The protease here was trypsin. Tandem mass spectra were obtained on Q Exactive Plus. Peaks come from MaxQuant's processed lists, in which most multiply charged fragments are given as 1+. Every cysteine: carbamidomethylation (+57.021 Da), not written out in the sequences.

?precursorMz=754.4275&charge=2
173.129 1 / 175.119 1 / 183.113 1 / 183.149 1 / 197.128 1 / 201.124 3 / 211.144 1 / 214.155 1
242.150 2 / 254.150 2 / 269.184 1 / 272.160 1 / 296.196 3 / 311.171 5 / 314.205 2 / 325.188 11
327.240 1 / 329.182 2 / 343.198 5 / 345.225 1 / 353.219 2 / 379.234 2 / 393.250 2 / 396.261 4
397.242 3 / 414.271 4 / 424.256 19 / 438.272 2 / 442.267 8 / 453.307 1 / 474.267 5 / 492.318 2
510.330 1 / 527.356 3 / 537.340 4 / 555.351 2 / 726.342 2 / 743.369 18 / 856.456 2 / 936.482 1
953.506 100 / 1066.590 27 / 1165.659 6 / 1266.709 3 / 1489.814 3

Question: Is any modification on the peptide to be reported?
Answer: Modifications to report: none.

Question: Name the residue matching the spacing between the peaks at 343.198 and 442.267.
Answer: The two peaks differ by 99.069; this matches valine (V), residue mass 99.068.

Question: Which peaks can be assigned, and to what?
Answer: 175.119 is y1 +R; 345.225 is y3 +LG; 474.267 is y4 +E; 743.369 is y7 +PGD; 856.456 is y8 +I; 953.506 is y9 +P; 1066.590 is y10 +L; 1165.659 is y11 +V; 1266.709 is y12 +T; 242.150 is b3 +AGI; 343.198 is b4 +T; 442.267 is b5 +V; 555.351 is b6 +L; 726.342 is y7-NH3; 936.482 is y9-NH3; 325.188 is b4-H2O; 424.256 is b5-H2O; 537.340 is b6-H2O; 214.155 is a3; 414.271 is a5; 527.356 is a6; 173.129 is TV-CO internal; 183.113 is TV-H2O internal; 183.149 is LP-CO internal; 201.124 is TV internal; 211.144 is LP internal; 254.150 is GIT-H2O internal; 272.160 is GIT internal; 296.196 is ITV-H2O internal; 314.205 is ITV internal

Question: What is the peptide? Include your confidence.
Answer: AGITVLPIPGDELGR
How sure: 99%

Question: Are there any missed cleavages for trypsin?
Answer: None.

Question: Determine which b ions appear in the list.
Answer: b3, b4, b5 and b6.

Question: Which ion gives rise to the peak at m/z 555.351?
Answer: The m/z 555.351 peak is b6, meaning the first 6 residues (AGITVL), charge 1+.

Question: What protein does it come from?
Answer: Arginine deiminase (arcA_2, A0A144J8V4), residues 375 to 389; it is shared, with other genes numbering 3.